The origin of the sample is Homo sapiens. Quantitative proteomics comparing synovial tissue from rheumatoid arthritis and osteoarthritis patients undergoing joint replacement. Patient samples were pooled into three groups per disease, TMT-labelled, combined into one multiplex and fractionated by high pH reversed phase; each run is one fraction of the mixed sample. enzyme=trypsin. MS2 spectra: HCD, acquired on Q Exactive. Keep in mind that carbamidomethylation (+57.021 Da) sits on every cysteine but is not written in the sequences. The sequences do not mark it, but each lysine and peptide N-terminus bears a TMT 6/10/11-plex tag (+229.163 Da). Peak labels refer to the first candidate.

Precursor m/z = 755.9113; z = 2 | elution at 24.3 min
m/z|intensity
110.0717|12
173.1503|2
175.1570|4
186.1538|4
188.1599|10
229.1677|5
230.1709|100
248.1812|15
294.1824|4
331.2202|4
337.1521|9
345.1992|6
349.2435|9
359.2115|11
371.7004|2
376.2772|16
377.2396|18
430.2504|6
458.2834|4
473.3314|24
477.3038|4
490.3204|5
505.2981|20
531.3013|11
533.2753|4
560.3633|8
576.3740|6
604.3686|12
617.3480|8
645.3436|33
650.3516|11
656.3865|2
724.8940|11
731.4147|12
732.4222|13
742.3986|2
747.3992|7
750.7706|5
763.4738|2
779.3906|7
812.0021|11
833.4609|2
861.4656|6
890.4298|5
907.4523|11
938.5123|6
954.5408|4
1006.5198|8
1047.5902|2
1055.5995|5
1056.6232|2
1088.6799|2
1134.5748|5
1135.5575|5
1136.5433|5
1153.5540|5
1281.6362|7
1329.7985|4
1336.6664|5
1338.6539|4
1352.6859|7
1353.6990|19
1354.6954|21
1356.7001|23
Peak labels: y1 at 376.2772; y2 at 490.3204; y3 at 650.3516; y4 at 779.3906; y5 at 907.4523; y6 at 1006.5198; y7 at 1134.5748; b1 at 377.2396; b2 at 505.2981; b3 at 604.3686; b4 at 732.4222; b5 at 861.4656; y5-NH3 at 890.4298; a1 at 349.2435; a2 at 477.3038; a3 at 576.3740; parent-NH3++ at 747.3992; intact tag at 230.1709
Plausible peptides:
1) FQVQECNK	99%
Explained intensity: 42%
Bond coverage: 7 of 7
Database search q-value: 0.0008
From protein: Ceruloplasmin (CP, P00450)
Protein positions: 352-359
Protein's organism: Homo sapiens